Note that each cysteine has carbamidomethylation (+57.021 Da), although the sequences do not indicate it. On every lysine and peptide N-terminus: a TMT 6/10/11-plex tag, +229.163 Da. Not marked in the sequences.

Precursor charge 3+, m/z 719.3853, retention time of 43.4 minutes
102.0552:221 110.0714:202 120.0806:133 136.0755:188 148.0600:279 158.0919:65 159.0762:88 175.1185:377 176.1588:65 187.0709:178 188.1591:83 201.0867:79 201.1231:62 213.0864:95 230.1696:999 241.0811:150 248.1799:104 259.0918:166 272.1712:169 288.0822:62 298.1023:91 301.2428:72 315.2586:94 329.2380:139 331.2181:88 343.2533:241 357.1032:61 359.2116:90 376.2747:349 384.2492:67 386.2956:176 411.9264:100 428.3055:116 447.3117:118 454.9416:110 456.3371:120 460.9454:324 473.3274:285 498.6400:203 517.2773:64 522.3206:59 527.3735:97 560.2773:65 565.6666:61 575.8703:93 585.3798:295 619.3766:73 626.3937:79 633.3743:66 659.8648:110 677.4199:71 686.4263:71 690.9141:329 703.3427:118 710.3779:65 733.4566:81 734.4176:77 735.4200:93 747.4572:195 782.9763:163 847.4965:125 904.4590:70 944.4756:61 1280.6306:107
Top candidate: VVVHKETELAEEGEE [0.99]
Chemical formula: C88[13C]8H156N20[15N]2O33
Calculated monoisotopic mass: 2155.1414 Da
Precursor mass error: -3.4 ppm
Backbone bonds with an ion: 10 of 14
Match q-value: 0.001
Taxon: Mus musculus
Order taken from the database: H4-E6, E12-E14
Peaks accounted for: 230.17: tag ion | 690.91: b8^2 | 148.06: y1 | 102.06: immonium E | 110.07: immonium H | 747.46: b9^2 | 259.09: y2-H2O | 782.98: b10^2 | 329.24: b1 | 847.50: b11^2 | 428.31: b2 | 527.37: b3 | 575.87: b6^2 | 626.39: b7^2 | 301.24: a1

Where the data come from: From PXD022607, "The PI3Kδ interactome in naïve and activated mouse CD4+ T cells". Species sampled: Mus musculus. Proteolysis was carried out with trypsin. Instrument used: Q Exactive Plus. Fragmentation used: HCD.